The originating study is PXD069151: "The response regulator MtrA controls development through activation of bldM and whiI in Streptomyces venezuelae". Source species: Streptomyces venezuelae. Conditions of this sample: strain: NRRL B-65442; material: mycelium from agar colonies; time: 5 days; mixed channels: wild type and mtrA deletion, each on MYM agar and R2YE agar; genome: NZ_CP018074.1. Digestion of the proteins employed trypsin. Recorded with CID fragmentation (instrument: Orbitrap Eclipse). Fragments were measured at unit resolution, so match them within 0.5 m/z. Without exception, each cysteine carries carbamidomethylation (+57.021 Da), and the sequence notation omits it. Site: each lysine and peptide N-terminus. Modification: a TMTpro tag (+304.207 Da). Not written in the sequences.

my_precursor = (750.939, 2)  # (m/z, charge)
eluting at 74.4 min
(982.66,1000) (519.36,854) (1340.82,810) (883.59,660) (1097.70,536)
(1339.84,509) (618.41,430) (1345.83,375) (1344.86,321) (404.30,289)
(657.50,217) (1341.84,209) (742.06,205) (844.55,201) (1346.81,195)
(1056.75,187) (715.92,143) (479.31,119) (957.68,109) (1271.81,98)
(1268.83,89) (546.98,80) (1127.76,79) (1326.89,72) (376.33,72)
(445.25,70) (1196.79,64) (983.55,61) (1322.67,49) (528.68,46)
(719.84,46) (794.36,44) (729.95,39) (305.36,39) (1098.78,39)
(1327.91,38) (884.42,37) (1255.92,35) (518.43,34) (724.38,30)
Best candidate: VDVPELVAQAR
ID confidence: 99%
Competing matches: none close
PTMs: only the fixed ones
Formula: C60[13C]7H114N16[15N]2O20
Monoisotopic mass: 1499.8632 Da
Intensity explained: 61%
Protein: Methylmalonyl Co-A mutase-associated GTPase MeaB (DEJ46_12180, A0A5P2AP35)
Species: Streptomyces venezuelae
Neutral mass: 1499.863 Da
Order taken from the database: P4-E5
Assigned peaks: 376.33 -> a1; 404.30 -> b1; 445.25 -> y4; 519.36 -> b2; 618.41 -> b3; 657.50 -> y6; 742.06 -> parent-H2O++; 844.55 -> b5; 883.59 -> y8; 884.42 -> y8 isotope; 957.68 -> b6; 982.66 -> y9; 983.55 -> y9 isotope; 1056.75 -> b7; 1097.70 -> y10; 1098.78 -> y10 isotope; 1127.76 -> b8; 1255.92 -> b9; 1326.89 -> b10; 1327.91 -> b10 isotope